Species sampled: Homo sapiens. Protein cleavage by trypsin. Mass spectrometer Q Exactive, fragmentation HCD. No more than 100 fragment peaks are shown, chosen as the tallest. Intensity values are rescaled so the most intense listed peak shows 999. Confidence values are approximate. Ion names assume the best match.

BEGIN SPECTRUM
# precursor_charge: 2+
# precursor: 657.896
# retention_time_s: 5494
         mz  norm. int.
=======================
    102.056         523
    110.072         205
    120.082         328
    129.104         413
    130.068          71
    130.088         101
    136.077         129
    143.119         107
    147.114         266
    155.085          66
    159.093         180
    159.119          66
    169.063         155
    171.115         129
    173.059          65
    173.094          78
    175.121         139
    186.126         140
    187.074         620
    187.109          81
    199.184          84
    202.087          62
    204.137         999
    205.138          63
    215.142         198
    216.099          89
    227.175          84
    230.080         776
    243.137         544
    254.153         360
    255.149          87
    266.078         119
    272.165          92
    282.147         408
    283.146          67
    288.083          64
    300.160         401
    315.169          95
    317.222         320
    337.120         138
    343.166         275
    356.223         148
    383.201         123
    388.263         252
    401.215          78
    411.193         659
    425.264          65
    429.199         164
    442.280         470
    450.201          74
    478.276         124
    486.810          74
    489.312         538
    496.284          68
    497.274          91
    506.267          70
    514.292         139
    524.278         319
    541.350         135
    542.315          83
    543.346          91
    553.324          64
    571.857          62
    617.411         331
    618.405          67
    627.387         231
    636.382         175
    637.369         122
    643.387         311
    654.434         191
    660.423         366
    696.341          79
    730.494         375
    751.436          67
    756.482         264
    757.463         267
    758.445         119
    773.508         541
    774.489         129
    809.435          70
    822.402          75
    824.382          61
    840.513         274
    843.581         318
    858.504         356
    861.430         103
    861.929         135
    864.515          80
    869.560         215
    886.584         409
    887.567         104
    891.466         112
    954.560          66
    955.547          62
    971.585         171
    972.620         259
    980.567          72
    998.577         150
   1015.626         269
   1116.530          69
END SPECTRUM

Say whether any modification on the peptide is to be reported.
Yes. To report: carbamylation on K7.

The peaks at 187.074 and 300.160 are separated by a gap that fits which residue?
Peak-to-peak difference 113.086; matches leucine or isoleucine (L/I), residue mass 113.084.

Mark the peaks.
a1 (102.056) | y1-H2O (129.104) | y1-NH3 (130.088) | y1 (147.114) | b2-H2O (169.063) | y2-H2O (186.126) | b2 (187.074) | y2-NH3 (187.109) | y2 (204.137) | a3 (272.165) | b3-H2O (282.147) | b3 (300.160) | y3 (317.222) | LEL internal (356.223) | y4 (388.263) | b4-H2O (411.193) | b4 (429.199) | y5 (489.312) | b5-H2O (524.278) | b6-H2O (637.369) | y6-NH3 (643.387) | y8-NH3 (869.560) | y8 (886.584) | y9 (1015.626)

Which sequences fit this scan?
EGLELLK(carb)TAIGK
Certainty: highly likely
Runners-up: none

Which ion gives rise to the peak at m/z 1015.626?
Ion y9 is the peak at m/z 1015.626: the last 9 residues (ELLKTAIGK), charge 1+.

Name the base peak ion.
The identity of the m/z 204.137 peak is y2: the last 2 residues (GK), charge 1+.